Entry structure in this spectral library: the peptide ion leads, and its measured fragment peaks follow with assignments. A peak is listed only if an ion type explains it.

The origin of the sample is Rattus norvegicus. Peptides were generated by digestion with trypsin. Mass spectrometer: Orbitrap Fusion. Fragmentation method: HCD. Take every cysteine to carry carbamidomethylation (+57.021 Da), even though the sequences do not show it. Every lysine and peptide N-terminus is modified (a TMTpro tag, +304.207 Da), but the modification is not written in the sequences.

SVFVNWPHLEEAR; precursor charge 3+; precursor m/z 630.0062
```
120.081	233 [immonium F]
158.092	54 [y1-NH3]
159.092	1000 [immonium W]
175.119	166 [y1]
207.124	104 [int PH-CO]
214.119	40 [int VN]
219.149	36 [int VF-CO]
223.155	54 [int HL-CO]
229.130	44 [y2-NH3]
235.119	345 [int PH]
246.156	387 [y2]
247.144	27 [int VF]
251.150	94 [int HL]
305.215	54 [intact tag]
348.203	54 [int PHL]
362.182	32 [int HLE-H2O]
364.252	24 [a1]
375.199	112 [y3]
377.696	272 [y6^2]
380.193	22 [int HLE]
392.247	210 [b1]
426.222	132 [y7^2]
463.320	77 [a2]
473.305	60 [b2-H2O]
477.246	47 [int PHLE]
491.315	527 [b2]
504.241	170 [y4]
509.235	24 [int HLEE]
606.288	39 [int PHLEE]
610.388	99 [a3]
617.325	323 [y5]
638.383	711 [b3]
677.325	30 [int PHLEEA]
709.457	45 [a4]
737.452	305 [b4]
754.384	253 [y6]
823.499	53 [a5]
834.411	42 [y7-NH3]
851.437	735 [y7]
851.494	409 [b5]
1009.577	26 [a6]
1037.516	65 [y8]
1037.574	33 [b6]
1151.558	79 [y9]
1250.626	25 [y10]
1397.696	30 [y11]
1398.699	37 [y11 13C]
```
Probability correct: 99%

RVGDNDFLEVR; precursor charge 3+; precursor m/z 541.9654
```
120.081	239 [immonium F]
158.092	195 [y1-NH3]
175.119	709 [y1]
231.161	56 [b1^2]
257.161	146 [y2-NH3]
274.187	1000 [y2]
305.214	170 [intact tag]
366.720	353 [b4^2]
403.230	112 [y3]
481.255	666 [b6^2]
516.314	160 [y4]
554.789	333 [b7^2]
600.379	43 [b3-NH3]
611.331	237 [b8^2]
663.382	416 [y5]
675.852	305 [b9^2]
715.405	44 [b4-NH3]
778.408	64 [y6]
875.426	46 [y7-NH3]
892.452	212 [y7]
944.476	54 [b6-NH3]
961.501	49 [b6]
1064.500	91 [y9]
1163.568	115 [y10]
```
Probability correct: 99%

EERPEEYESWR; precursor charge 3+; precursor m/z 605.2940
```
136.076	178 [immonium Y]
158.092	213 [y1-NH3]
159.092	761 [immonium W]
175.119	1000 [y1]
305.215	322 [intact tag]
344.172	202 [y2-NH3]
360.204	172 [b3^2]
361.198	110 [y2]
434.257	458 [b1]
448.231	480 [y3]
563.300	113 [b2]
577.273	143 [y4]
626.291	224 [y9^2]
626.793	229 [y9^2 13C]
683.826	144 [b8^2]
684.328	196 [b8^2 13C]
690.813	422 [y10^2]
691.315	517 [y10^2 13C]
702.374	139 [b3-NH3]
727.343	138 [b9^2]
727.844	187 [b9^2 13C]
740.337	274 [y5]
869.379	222 [y6]
1095.474	670 [y8]
```
Probability correct: 99%

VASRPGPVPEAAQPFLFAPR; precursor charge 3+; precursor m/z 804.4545
```
120.081	176 [immonium F]
158.092	116 [y1-NH3]
175.119	329 [y1]
217.134	230 [int PF-CO]
227.103	160 [int PE]
245.128	250 [int PF]
255.145	661 [y2-NH3]
272.172	429 [y2]
298.140	157 [int PEA]
305.214	317 [intact tag]
326.182	205 [y3-NH3]
343.209	166 [y3]
358.213	193 [int PFL]
359.730	181 [b4^2]
404.283	249 [b1]
475.320	145 [b2]
490.277	120 [y4]
497.235	118 [int PEAAQ]
534.828	217 [b8^2]
603.361	138 [y5]
647.875	201 [b10^2]
683.394	323 [b11^2]
701.426	329 [b4-NH3]
718.913	436 [b12^2]
782.942	1000 [b13^2]
847.482	559 [y7]
855.501	216 [b6-NH3]
905.003	329 [b15^2]
961.544	189 [b16^2]
975.540	115 [y8]
1004.541	152 [y19^2]
1046.578	163 [y9]
1117.610	487 [y10]
1343.709	718 [y12]
1693.905	429 [y16]
```
Probability correct: 99%

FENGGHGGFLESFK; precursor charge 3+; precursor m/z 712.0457
```
120.081	206 [immonium F]
167.093	148 [int GH-CO]
195.088	227 [int GH]
252.109	104 [int GGH]
305.215	299 [intact tag]
424.288	120 [a1]
451.320	869 [y1]
452.283	279 [b1]
473.739	447 [b6^2]
493.245	77 [b7-H2O^2]
502.250	754 [b7^2]
502.751	812 [b7^2 13C]
521.756	204 [b8-H2O^2]
530.761	866 [b8^2]
581.326	235 [b2]
598.388	414 [y2]
604.295	273 [b9^2]
604.796	393 [b9^2 13C]
685.421	587 [y3]
695.369	202 [b3]
752.390	207 [b4]
781.416	99 [a5]
796.453	86 [y4-H2O]
809.412	1000 [b5]
814.464	362 [y4]
927.547	159 [y5]
1188.658	83 [y8]
```
Probability correct: 99%